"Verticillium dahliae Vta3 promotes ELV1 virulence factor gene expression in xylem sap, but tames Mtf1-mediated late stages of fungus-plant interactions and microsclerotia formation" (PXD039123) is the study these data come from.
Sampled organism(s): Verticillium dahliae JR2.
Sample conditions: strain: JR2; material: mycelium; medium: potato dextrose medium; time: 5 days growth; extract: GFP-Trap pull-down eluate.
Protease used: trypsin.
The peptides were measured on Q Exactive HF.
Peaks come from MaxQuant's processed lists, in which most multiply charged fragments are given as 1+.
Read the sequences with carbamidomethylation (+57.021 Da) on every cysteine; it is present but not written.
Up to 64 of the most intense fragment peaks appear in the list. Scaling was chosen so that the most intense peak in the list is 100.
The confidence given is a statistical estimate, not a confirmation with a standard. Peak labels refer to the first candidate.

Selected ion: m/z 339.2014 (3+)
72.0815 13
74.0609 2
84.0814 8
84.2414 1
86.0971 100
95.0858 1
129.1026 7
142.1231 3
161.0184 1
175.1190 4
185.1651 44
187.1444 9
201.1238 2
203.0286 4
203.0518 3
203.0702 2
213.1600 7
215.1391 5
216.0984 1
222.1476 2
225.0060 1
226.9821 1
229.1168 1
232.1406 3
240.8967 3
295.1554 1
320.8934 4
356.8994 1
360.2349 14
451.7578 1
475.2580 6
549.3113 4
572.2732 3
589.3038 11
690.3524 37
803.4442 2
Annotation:
175.1190	y1
232.1406	y2
360.2349	y3
475.2580	y4
589.3038	y5
295.1554	y5(2+)
690.3524	y6
803.4442	y7
451.7578	y8(2+)
213.1600	b2
572.2732	y5-NH3
185.1651	a2
187.1444	internal IT-CO
215.1391	internal IT
216.0984	internal TN
72.0815	imm V
74.0609	imm T
84.0814	imm K-NH3
86.0971	imm L/I
Sequence: IVITNDKGR, 99%
Mods: none
Elemental formula: C43H78N14O14
Monoisotopic mass: 1014.5822 Da
Precursor error: +0.2 ppm
Intensity explained: 86%
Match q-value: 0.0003
Protein match: Hsp70-like protein (BJF96_g302, A0A2J8E5I6)
Protein positions: 503-511